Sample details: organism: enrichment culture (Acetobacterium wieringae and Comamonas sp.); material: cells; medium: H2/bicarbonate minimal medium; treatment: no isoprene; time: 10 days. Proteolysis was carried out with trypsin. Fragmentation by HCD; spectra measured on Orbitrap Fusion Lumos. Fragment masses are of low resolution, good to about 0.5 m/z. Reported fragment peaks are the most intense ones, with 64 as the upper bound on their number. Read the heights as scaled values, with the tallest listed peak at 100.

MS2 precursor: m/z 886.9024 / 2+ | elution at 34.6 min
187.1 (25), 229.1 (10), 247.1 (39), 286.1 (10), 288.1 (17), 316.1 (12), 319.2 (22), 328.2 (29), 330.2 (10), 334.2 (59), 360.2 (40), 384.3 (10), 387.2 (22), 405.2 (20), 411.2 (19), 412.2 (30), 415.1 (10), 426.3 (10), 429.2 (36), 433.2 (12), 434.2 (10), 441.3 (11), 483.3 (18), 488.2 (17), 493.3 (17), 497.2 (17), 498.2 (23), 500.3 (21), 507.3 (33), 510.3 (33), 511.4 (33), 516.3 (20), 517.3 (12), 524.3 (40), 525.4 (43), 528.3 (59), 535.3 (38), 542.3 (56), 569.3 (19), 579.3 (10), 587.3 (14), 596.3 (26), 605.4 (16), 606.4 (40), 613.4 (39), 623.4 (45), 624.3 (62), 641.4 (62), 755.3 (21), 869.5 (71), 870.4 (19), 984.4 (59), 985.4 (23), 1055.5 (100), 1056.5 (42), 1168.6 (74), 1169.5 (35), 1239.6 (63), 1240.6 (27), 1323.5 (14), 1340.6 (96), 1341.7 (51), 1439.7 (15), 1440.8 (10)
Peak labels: 319.2 y3 +GDK | 535.3 y5 +TD | 755.3 y7 +GY | 869.5 y8 +N | 984.4 y9 +D | 1055.5 y10 +A | 528.3 y10^2 | 1168.6 y11 +L | 1239.6 y12 +A | 1340.6 y13 +T | 1439.7 y14 +V | 187.1 b2 +EG | 334.2 b3 +F | 433.2 b4 +V | 605.4 b6 +TA | 426.3 y8-H2O^2 | 1323.5 y13-NH3 | 316.1 b3-H2O | 415.1 b4-H2O | 516.3 b5-H2O | 587.3 b6-H2O | 405.2 a4 | 870.4 y8 isotope | 985.4 y9 isotope | 1056.5 y10 isotope | 1169.5 y11 isotope | 1240.6 y12 isotope | 1341.7 y13 isotope | 1440.8 y14 isotope
Proposed sequence: EGFVTALADNGYTDGDK [very strong]
Calculated mass: 1771.7901 Da; Precursor error: +0.1 ppm; Explained intensity: 52%; Cleavages seen: 11 of 16; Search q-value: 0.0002; Observed mass: 1771.790 Da